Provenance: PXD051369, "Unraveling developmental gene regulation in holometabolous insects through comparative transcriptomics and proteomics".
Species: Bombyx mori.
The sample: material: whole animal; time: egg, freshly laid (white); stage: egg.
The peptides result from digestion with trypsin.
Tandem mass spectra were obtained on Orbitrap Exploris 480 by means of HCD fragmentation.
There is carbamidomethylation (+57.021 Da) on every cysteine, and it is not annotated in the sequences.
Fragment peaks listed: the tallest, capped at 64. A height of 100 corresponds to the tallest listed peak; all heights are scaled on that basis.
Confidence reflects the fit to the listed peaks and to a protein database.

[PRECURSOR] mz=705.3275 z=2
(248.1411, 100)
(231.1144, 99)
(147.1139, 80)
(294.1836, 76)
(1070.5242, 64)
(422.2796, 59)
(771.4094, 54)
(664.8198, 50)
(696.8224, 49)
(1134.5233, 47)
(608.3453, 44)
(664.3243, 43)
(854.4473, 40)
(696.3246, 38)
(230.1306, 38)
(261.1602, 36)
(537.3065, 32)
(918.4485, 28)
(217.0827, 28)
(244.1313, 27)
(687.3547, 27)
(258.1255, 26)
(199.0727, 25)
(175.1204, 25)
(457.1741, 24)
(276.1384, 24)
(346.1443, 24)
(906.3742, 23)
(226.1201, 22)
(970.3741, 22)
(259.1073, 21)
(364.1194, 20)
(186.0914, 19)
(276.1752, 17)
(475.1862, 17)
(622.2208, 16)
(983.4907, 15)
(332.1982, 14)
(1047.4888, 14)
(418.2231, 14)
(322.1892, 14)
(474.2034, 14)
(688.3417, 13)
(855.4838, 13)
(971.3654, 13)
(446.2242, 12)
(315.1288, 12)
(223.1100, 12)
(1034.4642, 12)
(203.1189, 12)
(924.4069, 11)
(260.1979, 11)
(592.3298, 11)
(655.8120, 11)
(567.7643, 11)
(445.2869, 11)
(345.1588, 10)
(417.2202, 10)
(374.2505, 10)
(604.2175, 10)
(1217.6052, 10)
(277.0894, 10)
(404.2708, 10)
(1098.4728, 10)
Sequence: QFSEM(ox)YADKFK
Match probability: 99%
Runners-up: nothing close
Modifications: oxidation on M5
Molecular formula: C64H92N14O20S
Intensity explained: 62%
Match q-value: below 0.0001
Observed mass: 1408.640 Da
Interpreted peaks:
- y1, 147.1139
- internal SE-H2O, 199.0727
- internal SE, 217.0827
- internal DK, 244.1313
- a2, 248.1411
- b2-H2O, 258.1255
- b2-NH3, 259.1073
- b2, 276.1384
- y2-H2O, 276.1752
- internal EM(ox), 277.0894
- y2, 294.1836
- b3-H2O, 345.1588
- b3-NH3, 346.1443
- internal SEM(ox), 364.1194
- y3-H2O, 404.2708
- y3, 422.2796
- b4-H2O, 474.2034
- b4-NH3, 475.1862
- y4, 537.3065
- y9^2, 567.7643
- y5, 608.3453
- b5-NH3, 622.2208
- p-H2O^2, 696.3246
- p-NH3^2, 696.8224
- y6, 771.4094
- y7-CH4SO, 854.4473
- y7, 918.4485
- b8-H2O, 970.3741
- y8-CH4SO, 983.4907
- y8, 1047.4888
- y9-CH4SO, 1070.5242
- b9-H2O, 1098.4728
- y9, 1134.5233